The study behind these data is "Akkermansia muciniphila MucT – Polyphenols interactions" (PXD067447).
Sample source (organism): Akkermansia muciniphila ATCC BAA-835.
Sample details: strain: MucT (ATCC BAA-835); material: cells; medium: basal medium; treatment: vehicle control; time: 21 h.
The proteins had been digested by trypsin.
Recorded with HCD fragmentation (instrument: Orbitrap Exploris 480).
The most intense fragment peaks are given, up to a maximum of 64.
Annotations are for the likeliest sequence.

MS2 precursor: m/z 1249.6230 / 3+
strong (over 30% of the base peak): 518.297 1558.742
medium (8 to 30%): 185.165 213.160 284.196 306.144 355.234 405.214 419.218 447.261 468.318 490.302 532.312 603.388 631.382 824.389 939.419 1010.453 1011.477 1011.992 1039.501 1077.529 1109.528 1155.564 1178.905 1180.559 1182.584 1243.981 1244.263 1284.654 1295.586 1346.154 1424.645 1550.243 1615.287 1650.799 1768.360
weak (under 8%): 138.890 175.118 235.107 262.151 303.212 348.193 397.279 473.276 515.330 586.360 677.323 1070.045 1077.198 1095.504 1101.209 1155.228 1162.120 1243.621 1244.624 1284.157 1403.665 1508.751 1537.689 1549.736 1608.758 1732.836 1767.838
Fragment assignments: 175.118 (y1 +R), 262.151 (y2 +S), 677.323 (y6), 824.389 (y7 +F), 939.419 (y8 +D), 1010.453 (y9 +A), 1109.528 (y10 +V), 1180.559 (y11 +A), 1295.586 (y12 +D), 1424.645 (y13 +E), 1608.758 (y15 +AI), 1011.477 (y19^2), 1346.154 (y25^2), 1403.665 (y26^2 +D), 1558.742 (y29^2 +PNV), 1615.287 (y30^2 +L), 1650.799 (y31^2 +A), 1155.228 (y32^3 +Y), 1767.838 (y33^2 +A), 1178.905 (y33^3), 213.160 (b2 +LV), 284.196 (b3 +A), 447.261 (b4 +Y), 518.297 (b5 +A), 631.382 (b6 +L), 1070.045 (b20^2), 1162.120 (b22^2 +AI), 1284.157 (b24^2 +ED), 1549.736 (y29-H2O^2), 1550.243 (y29-NH3^2), 185.165 (a2), 490.302 (a5), 603.388 (a6), 1243.621 (precursor-H2O^3), 235.107 (internal AY), 306.144 (internal AYA), 348.193 (internal YAL), 405.214 (internal VAYA), 1155.564 (y32^3 13C), 1284.654 (b24^2 13C)
Assignment: LVAYALPNVDATRPEDLGKDAIEDAVADFTANESR 99%
Formula: C162H256N44O58
Monoisotopic mass: 3745.8435 Da
Matched intensity: 75%
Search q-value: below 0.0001
From protein: MotA/TolQ/ExbB proton channel (Amuc_0548, B2UP16)
Location: 115-149
Order taken from the database: L1-V2, P7-V9, A11-D16, L17-D20, A21-I22, T30-E33